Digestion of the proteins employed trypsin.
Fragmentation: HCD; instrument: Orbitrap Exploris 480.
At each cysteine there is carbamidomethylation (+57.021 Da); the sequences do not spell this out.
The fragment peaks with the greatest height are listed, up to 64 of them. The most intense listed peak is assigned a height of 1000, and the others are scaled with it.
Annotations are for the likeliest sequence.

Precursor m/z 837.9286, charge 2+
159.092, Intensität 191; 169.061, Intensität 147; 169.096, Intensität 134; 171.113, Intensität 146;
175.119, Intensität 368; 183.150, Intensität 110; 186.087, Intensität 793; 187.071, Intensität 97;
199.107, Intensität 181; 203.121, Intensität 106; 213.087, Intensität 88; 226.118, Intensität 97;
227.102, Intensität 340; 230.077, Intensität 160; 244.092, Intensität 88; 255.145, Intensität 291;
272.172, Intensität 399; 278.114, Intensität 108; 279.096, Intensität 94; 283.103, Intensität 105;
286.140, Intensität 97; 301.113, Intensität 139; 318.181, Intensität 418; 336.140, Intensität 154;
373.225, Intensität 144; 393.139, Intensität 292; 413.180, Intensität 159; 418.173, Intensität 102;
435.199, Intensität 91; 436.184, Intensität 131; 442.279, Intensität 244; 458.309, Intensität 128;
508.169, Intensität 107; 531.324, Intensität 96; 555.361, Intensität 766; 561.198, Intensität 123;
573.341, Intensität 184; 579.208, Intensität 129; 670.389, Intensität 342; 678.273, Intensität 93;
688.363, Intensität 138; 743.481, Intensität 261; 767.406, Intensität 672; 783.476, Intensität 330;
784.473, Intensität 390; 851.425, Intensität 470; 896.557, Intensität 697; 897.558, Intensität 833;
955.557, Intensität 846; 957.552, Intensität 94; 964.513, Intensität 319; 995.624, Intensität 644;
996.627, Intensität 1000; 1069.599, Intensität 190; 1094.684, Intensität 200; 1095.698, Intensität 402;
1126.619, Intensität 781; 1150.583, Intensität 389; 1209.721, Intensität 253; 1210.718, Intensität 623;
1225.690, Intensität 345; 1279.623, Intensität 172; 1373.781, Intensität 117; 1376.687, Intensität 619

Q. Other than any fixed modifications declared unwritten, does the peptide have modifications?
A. No.

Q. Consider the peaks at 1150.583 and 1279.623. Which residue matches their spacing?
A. A gap of 129.040 fits glutamate (E), residue mass 129.043.

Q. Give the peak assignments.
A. 175.12 y1 | 458.31 y4 | 573.34 y5 | 688.36 y6 | 851.43 y7 | 964.51 y8 | 1150.58 y9 | 1279.62 y10 | 1376.69 y11 | 186.09 b2 | 169.06 b2-NH3 | 413.18 int PEW | 159.09 imm(W)

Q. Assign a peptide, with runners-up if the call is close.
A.
* ANLPEWLYDDLVAR, secure
Looks chimeric with: ADGGYDVVLLDLGLPR (2+, m/z 836.95): 187.07 b2 | 244.09 b3 | 272.17 y2 | 301.11 b4 | 442.28 y4 | 555.36 y5 | 579.21 b6 | 670.39 y6 | 678.27 b7 | 783.48 y7 | 896.56 y8 | 995.62 y9 | 1209.72 y11